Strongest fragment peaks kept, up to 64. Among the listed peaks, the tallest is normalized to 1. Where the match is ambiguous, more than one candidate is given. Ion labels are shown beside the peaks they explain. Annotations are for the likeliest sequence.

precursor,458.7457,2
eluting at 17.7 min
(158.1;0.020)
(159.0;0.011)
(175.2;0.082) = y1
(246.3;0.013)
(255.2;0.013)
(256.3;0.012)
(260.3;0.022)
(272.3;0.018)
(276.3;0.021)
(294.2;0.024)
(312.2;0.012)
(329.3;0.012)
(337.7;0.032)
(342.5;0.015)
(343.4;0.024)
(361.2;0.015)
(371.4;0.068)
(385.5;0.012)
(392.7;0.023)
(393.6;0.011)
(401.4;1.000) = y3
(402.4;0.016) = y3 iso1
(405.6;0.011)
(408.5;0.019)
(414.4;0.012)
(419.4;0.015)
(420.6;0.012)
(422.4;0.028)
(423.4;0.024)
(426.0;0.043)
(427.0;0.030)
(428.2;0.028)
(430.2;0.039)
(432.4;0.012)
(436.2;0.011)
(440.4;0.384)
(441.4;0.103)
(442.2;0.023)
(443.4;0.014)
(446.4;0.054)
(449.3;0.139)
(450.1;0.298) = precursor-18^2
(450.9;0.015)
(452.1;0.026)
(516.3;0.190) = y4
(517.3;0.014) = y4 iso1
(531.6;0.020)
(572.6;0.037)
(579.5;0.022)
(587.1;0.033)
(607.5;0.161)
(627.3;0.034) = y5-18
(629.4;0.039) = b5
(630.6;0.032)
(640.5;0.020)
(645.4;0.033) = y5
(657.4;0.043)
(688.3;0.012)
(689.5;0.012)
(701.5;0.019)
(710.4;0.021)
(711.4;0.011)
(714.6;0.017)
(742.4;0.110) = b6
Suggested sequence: DREDLIR (confidence 0.85)
Mods: none | Monoisotopic mass: 915.4774 Da | Precursor mass error: -0.6 ppm | Bonds covered: 5 of 6 | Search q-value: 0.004

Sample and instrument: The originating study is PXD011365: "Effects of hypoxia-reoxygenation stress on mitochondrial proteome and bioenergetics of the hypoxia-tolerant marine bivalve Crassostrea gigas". Sample species: Magallana gigas. Recorded for this sample: material: gill mitochondria. Protease: trypsin. The fragmentation method was CID. Fragments were measured at unit resolution, so match them within 0.5 m/z.